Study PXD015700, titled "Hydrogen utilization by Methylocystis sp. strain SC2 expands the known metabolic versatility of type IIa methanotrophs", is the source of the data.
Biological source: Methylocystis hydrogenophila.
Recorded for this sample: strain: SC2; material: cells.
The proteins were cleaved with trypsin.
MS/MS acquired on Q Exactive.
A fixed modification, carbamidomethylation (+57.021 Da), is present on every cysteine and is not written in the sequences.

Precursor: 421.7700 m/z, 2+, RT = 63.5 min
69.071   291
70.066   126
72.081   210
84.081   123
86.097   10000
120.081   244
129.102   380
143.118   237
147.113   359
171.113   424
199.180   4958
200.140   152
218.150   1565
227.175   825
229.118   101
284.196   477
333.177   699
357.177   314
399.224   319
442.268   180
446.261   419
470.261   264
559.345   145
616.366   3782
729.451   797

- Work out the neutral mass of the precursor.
  841.525 Da, calculated as (m/z − 1.00728) × 2.

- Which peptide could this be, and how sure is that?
  1. IIGLLDAK (confident, 99%)

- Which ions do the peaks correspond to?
  147.11 y1, 218.15 y2, 333.18 y3, 446.26 y4, 559.35 y5, 616.37 y6, 729.45 y7, 227.18 b2, 284.20 b3, 129.10 y1-H2O, 200.14 y2-H2O, 199.18 a2, 143.12 IG-CO internal, 171.11 IG internal, 229.12 LD internal, 399.22 GLLD internal, 84.08 imm(K-NH3), 86.10 imm(L/I)

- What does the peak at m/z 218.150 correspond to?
  That's y2 at m/z 218.150, in other words the last 2 residues (AK), charge 1+.